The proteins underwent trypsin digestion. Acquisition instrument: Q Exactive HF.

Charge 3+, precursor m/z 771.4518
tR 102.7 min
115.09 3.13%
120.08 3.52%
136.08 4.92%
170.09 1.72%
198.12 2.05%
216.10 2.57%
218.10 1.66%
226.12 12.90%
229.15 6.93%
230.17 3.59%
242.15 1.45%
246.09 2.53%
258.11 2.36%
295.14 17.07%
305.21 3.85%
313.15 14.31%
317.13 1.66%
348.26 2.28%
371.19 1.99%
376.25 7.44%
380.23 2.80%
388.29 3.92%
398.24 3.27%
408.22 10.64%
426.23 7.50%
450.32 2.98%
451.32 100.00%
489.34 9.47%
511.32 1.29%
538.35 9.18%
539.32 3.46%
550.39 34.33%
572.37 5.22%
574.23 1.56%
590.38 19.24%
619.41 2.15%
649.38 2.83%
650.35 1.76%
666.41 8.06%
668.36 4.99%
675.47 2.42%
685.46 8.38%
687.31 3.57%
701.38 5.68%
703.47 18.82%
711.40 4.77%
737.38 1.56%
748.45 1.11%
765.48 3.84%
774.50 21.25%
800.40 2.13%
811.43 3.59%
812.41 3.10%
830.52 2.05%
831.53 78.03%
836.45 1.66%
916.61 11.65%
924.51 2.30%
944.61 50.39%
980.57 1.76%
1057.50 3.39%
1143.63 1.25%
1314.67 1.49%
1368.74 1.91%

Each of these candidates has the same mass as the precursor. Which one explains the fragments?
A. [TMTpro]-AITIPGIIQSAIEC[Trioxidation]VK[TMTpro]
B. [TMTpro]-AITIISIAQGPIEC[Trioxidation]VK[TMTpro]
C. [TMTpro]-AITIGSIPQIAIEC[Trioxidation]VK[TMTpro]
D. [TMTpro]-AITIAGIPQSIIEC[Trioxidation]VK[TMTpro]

Candidate D.

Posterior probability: 90%
Fragment ions:
y1	451.32
y2	550.39
y3	701.38
y7	1143.63
y9	1368.74
b1	376.25
b2	489.34
b3	590.38
b4	703.47
b5	774.50
b6	831.53
b7	944.61
y4-H2O	812.41
b3-H2O	572.37
b4-H2O	685.46
a1	348.26
a4	675.47
a7	916.61
int. PQ-CO	198.12
int. QS	216.10
int. PQ	226.12
int. IAG	242.15
int. PQS-H2O	295.14
int. PQS	313.15
int. IPQS	426.23
int. PQSII	539.32
int. PQSIIE	668.36
whole tag	305.21